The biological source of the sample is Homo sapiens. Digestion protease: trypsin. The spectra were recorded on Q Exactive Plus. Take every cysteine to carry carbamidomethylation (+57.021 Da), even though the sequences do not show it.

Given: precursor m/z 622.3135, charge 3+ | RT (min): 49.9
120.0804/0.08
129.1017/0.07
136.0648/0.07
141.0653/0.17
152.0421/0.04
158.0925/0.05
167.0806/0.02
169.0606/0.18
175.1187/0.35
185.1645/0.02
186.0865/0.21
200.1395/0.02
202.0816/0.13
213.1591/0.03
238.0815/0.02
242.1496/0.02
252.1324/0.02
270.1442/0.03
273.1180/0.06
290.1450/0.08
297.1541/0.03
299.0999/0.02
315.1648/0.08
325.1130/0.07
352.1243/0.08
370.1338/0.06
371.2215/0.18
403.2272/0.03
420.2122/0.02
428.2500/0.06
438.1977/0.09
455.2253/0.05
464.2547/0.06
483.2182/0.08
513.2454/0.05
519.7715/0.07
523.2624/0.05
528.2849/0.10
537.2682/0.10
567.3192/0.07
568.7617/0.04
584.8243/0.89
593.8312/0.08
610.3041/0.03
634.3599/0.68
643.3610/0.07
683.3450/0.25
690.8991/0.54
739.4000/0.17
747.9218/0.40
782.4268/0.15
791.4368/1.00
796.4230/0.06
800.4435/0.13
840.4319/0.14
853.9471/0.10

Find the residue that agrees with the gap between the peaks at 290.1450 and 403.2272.
For a gap of 113.0822, the match is leucine or isoleucine (L/I), with residue mass 113.0841.

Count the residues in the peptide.
Length: 16 residues.

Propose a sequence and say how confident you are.
ANSNLVLQADRS[+79.9663]LIDR 0.99

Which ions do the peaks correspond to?
158.0925	a2
169.0606	b2-17
175.1187	y1
185.1645	int. LV-28
186.0865	b2
202.0816	int. NS
213.1591	int. LV
242.1496	int. LQ
273.1180	b3
290.1450	y2
297.1541	int. SNL-18
315.1648	int. SNL
370.1338	b4-17
371.2215	y6-98(2+)
403.2272	y3
420.2122	y6(2+)
464.2547	y8-98(2+)
483.2182	b5-17
513.2454	y8(2+)
528.2849	y9-98(2+)
568.7617	y9-17(2+)
584.8243	y10-98(2+)
634.3599	y11-98(2+)
683.3450	y11(2+)
690.8991	y12-98(2+)
739.4000	b14-98(2+)
747.9218	y13-98(2+)
791.4368	y14-98(2+)
840.4319	y14(2+)

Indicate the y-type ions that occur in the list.
y1, y2, y3, y6, y8, y11 and y14.

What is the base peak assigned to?
m/z 791.4368 corresponds to y14-98(2+), i.e. the last 14 residues (SNLVLQADRSLIDR), charge 2+ after loss of phosphoric acid.

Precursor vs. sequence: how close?
The computed m/z is 622.3141; the error is therefore -0.9 ppm.